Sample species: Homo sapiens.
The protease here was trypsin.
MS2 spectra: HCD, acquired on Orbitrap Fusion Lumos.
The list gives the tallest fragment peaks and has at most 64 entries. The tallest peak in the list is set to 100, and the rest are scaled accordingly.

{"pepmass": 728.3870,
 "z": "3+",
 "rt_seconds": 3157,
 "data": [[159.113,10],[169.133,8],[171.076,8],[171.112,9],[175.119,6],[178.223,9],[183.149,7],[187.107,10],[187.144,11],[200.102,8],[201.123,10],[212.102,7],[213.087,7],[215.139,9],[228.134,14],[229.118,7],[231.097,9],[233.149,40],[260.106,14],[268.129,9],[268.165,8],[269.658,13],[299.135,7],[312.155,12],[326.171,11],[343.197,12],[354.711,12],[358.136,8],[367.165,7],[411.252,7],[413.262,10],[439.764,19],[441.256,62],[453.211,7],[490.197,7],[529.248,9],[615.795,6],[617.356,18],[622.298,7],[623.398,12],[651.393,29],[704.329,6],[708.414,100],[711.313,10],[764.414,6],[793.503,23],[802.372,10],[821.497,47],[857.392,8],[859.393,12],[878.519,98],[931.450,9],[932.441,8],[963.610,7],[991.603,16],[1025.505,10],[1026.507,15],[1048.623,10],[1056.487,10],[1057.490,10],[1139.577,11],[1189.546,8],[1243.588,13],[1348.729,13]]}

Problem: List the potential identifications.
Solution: RGGAVPIGIGIGNADITEMQTI (prob. 99%)

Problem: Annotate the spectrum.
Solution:
171.112	int AV
201.123	int DI-CO
213.087	int TE-H2O
215.139	y2-H2O
228.134	int GAV
229.118	int DI
231.097	int TE
233.149	y2
260.106	int MQ
268.165	int AVP
269.658	b6^2+
343.197	y3-H2O
354.711	b8^2+
358.136	int GNAD
411.252	b9^2+
413.262	a5
439.764	b10^2+
441.256	b5
490.197	int TEMQ
617.356	b14^2+
623.398	a7
651.393	b7
704.329	y6-H2O
708.414	b8
793.503	a9
821.497	b9
878.519	b10
932.441	y8-H2O
963.610	a11
991.603	b11
1048.623	b12
1348.729	b15

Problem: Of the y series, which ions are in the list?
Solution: y2.

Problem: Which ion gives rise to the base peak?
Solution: Ion: b8. m/z: 708.414. Corresponds to the first 8 residues (RGGAVPIG), charge 1+.

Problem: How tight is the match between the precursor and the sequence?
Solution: With a calculated m/z of 728.3878, the error comes to -1.1 ppm.